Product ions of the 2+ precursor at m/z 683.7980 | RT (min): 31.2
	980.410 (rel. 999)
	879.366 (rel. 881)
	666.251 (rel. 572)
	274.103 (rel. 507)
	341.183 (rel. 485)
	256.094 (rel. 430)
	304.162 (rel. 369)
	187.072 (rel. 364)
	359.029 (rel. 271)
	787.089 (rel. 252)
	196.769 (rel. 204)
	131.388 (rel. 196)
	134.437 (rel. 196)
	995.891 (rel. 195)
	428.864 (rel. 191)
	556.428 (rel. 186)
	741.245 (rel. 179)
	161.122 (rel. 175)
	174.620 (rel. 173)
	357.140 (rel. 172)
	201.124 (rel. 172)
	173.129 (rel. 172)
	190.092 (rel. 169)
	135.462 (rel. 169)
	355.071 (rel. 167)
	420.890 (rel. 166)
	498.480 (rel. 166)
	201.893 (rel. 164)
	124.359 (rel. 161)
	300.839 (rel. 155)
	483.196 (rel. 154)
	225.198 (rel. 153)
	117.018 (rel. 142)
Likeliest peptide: ADSITGGVSC[Carbamidomethyl]DER, 99%
Formula: C52H87N17O24S | Calculated mass: 1365.5831 Da | Mass error: -1.2 ppm | Share of listed intensity explained: 49% | Backbone bonds with an ion: 6 of 12 | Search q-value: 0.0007
Annotated peaks:
304.162  y2
666.251  y5
879.366  y8
980.410  y9
187.072  b2
274.103  b3
256.094  b3-H2O
173.129  internal SI-CO
201.124  internal SI

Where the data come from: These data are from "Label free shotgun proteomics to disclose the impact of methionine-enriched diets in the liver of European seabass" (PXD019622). The sample material stems from Dicentrarchus labrax. Experimental condition: material: liver; time: 85 days of feeding. The peptides result from digestion with trypsin. Measurements were performed with Q Exactive as the instrument.